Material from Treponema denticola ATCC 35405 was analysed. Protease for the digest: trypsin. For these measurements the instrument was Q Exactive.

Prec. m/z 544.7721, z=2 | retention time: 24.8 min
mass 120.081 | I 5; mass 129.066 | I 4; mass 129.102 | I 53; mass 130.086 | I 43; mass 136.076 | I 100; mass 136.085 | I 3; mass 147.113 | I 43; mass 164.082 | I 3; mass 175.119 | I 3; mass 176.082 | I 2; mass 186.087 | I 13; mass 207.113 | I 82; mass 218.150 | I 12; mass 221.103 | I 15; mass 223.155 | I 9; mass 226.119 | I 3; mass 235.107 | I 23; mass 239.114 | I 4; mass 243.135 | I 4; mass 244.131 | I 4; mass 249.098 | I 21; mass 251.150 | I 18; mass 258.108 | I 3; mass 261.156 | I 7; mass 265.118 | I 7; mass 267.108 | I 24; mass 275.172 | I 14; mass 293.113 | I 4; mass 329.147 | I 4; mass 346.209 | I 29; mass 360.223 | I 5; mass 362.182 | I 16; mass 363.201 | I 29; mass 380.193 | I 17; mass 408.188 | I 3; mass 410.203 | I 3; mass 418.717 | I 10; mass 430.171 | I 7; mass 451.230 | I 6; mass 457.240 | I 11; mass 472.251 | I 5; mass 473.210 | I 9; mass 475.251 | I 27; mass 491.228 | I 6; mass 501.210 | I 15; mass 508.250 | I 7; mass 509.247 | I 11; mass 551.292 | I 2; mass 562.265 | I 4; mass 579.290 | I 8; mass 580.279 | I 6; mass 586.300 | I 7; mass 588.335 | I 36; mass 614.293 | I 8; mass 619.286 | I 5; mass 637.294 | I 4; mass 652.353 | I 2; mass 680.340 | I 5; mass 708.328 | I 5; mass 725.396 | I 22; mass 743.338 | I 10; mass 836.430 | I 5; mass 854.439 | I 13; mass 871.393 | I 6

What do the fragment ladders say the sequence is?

Precursor m/z 544.7721 at 2+ works out to 1087.530 Da neutral mass.

y ions, from the C-terminus, starting at water plus a proton (19.018):
y1 147.113: +128.095 = K
y2 218.150: +71.037 = A
y3 275.172: +57.022 = G
y4 346.209: +71.037 = A
y5 475.251: +129.042 = E
y6 588.335: +113.084 = L/I
y7 725.396: +137.061 = H
y8 854.439: +129.043 = E
From the final y ion to the full peptide (MH+): 234.10 = perhaps A + Y, or F + S, or H + P (order unknown)

b series, N-terminal end first, starting from the mass of a proton (1.007):
b2 235.107: +234.100 = perhaps A + Y, or F + S, or H + P (order unknown)
b4 501.210: +266.103 = perhaps E + H (order unknown)
b5 614.293: +113.083 = L/I
b6 743.338: +129.045 = E
b 871.393: +128.055 = perhaps Q, or A + G (order unknown)
Last b -> MH+ - H2O (whole peptide): 199.13 = perhaps A + K (order unknown)

These steps get as far as <gap 234.100>EHLEAGAK, leaving the gaps open. Each L may be isoleucine.

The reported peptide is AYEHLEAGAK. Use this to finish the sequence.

Gap 234.100 -> AY (234.100)
Whole peptide: calculated 1087.530 Da, measured 1087.530.

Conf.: 99%
Fragment annotation: 129.07 (internal AG), 129.10 (y1-H2O), 130.09 (y1-NH3), 136.08 (imm Y), 147.11 (y1), 207.11 (a2), 218.15 (y2), 223.16 (internal HL-CO), 235.11 (b2), 239.11 (internal EH-CO), 243.14 (internal LE), 249.10 (internal EH-H2O), 251.15 (internal HL), 258.11 (internal EAG), 265.12 (internal YE-CO), 267.11 (internal EH), 275.17 (y3), 293.11 (internal YE), 329.15 (internal EAGA), 346.21 (y4), 362.18 (internal EHL-H2O), 363.20 (y7++), 380.19 (internal EHL), 418.72 (y8-H2O++), 430.17 (internal YEH), 451.23 (internal HLEA), 457.24 (y5-H2O), 475.25 (y5), 501.21 (b4), 586.30 (a5), 588.34 (y6), 614.29 (b5), 725.40 (y7), 743.34 (b6), 836.43 (y8-H2O), 854.44 (y8), 871.39 (b8)